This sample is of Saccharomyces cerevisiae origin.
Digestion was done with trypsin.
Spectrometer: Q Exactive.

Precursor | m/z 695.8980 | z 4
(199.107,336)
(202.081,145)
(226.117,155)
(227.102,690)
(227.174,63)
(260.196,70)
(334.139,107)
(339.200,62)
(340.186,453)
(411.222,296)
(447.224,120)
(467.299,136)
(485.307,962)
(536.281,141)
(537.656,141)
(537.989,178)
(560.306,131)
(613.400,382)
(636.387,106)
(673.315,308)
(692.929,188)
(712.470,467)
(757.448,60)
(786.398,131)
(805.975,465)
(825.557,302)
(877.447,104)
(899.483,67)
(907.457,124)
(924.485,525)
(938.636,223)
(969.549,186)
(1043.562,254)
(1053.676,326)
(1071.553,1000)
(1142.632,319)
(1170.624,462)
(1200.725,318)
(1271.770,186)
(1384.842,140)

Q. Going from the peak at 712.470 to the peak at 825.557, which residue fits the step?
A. Delta = 113.087; match: leucine or isoleucine (L/I) (residue mass 113.084).

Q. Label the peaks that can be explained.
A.
260.196 → y2 +IK
485.307 → y4 +PQ
613.400 → y5 +K
712.470 → y6 +V
825.557 → y7 +L
938.636 → y8 +L
1200.725 → y10 +FD
1271.770 → y11 +A
636.387 → y11 2+
1384.842 → y12 +L
692.929 → y12 2+
757.448 → y13 2+ +E
805.975 → y14 2+ +P
537.656 → y14 3+
202.081 → b2 +NS
924.485 → b9
1071.553 → b10 +F
536.281 → b10 2+
1170.624 → b11 +V
467.299 → y4-H2O
907.457 → b9-NH3
1043.562 → a10
1142.632 → a11
199.107 → PT internal
226.117 → PQ internal
227.102 → PE internal
227.174 → LL internal
334.139 → AFD internal
339.200 → PQI internal
340.186 → PEL internal
411.222 → PELA internal
447.224 → LAFD internal
673.315 → PELAFD internal
537.989 → y14 3+ iso1

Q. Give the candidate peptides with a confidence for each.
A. NSTGPRPTLFVPELAFDLLVKPQIK
Conf.: 0.99

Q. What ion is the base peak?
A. It is b10 at m/z 1071.553: the first 10 residues (NSTGPRPTLF), charge 1+.

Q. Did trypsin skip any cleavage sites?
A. Missed cleavages: none.

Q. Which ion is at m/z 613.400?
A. m/z: 613.400 | Ion: y5 | Description: the last 5 residues (KPQIK), charge 1+